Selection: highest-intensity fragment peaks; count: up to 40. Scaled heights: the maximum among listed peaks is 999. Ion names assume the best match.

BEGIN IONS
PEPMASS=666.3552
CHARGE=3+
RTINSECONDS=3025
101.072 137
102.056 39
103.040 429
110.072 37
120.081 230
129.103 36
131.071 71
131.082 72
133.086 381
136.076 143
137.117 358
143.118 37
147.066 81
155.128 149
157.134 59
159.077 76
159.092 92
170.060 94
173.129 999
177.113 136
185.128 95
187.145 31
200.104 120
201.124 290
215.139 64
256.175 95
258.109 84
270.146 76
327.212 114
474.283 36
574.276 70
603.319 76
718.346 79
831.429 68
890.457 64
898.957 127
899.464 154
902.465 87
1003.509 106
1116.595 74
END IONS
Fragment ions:
101.07: imm Q
102.06: imm E
120.08: imm F
131.08: SA-CO internal
137.12: y1-H2O
155.13: y1
157.13: AL-CO internal
159.08: SA internal
173.13: a2
185.13: AL internal
187.15: IT-CO internal
200.10: AQ internal
201.12: b2
215.14: IT internal
256.18: y2
258.11: QE internal
270.15: b3-H2O
327.21: y3
474.28: y4
603.32: y5
718.35: y6
831.43: y7
890.46: y16-NH3++
898.96: y16++
899.46: y16++ iso1
902.47: y8
1003.51: y9
1116.60: y10
Top hit: SLSAQEEK[Label:13C(6)15N(2)]ITALDEFATK[Label:13C(6)15N(2)]
Assignment confidence: 99%
PTMs: a heavy SILAC label on K8 and a heavy SILAC label on K18 | Calculated monoisotopic mass: 1996.0335 Da | Error: +5.1 ppm | Precursor neutral mass: 1996.044 Da | Order not shown by the fragments: S1-L2, S3-K8

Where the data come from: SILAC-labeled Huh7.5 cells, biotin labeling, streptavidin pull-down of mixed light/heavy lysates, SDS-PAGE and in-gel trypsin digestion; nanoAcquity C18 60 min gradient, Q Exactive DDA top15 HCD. Experimental condition: organism: Homo sapiens; hepatitis C virus; strain: Huh7.5; material: cell lysate streptavidin pull-down; extract: biotinylated proteins, streptavidin enrichment, in-gel trypsin digest. Digestion protease: trypsin. Setup: Q Exactive, HCD.